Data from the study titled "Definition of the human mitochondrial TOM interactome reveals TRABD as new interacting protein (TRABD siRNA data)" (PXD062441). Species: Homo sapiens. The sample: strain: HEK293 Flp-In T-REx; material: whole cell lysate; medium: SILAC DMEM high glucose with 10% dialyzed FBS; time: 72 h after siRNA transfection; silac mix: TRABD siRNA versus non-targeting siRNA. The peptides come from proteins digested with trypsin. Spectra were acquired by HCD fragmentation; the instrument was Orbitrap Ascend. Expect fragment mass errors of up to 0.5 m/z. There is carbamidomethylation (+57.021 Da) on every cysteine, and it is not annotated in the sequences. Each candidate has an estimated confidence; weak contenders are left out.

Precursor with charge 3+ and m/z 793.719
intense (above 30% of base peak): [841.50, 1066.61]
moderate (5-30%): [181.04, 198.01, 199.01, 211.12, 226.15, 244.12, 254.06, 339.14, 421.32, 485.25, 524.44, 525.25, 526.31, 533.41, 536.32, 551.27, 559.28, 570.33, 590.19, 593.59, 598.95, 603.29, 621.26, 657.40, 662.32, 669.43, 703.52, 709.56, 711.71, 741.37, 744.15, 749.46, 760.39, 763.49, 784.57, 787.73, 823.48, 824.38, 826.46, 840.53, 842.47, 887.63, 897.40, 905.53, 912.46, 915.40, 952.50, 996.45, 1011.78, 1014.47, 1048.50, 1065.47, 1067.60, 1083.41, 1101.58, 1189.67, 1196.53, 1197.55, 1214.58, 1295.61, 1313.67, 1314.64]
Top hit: ENFCNIHVSLVPQPSSTGEQK[+8.0142], 99%
PTMs: a heavy SILAC label on K21
Chemical formula: C95[13C]6H159N27[15N]2O35S
Monoisotopic mass: 2378.1416 Da
Cleavages seen: 11 of 20
Source protein: CTP synthase 1 (CTPS1, P17812)
Neutral mass: 2378.135 Da
Order not shown by the fragments: E1-N2, F3-C4, N5-H7, P14-S15, T17-K21
Peak identities: 226.15 is b2-H2O | 244.12 is b2 | 421.32 is y8++ | 485.25 is y9++ | 551.27 is b4 | 570.33 is y5 | 598.95 is b10-H2O++ | 657.40 is y6 | 760.39 is b6-H2O | 787.73 is prec-H2O+++ | 823.48 is y8-H2O | 841.50 is y8 | 842.47 is y8 M+1 | 897.40 is b7-H2O | 905.53 is b16++ | 915.40 is b7 | 952.50 is y9-NH3 | 996.45 is b8-H2O | 1014.47 is b8 | 1066.61 is y10 | 1067.60 is y10 M+1 | 1101.58 is b9 | 1214.58 is b10 | 1295.61 is b11-H2O | 1313.67 is b11 | 1314.64 is b11 M+1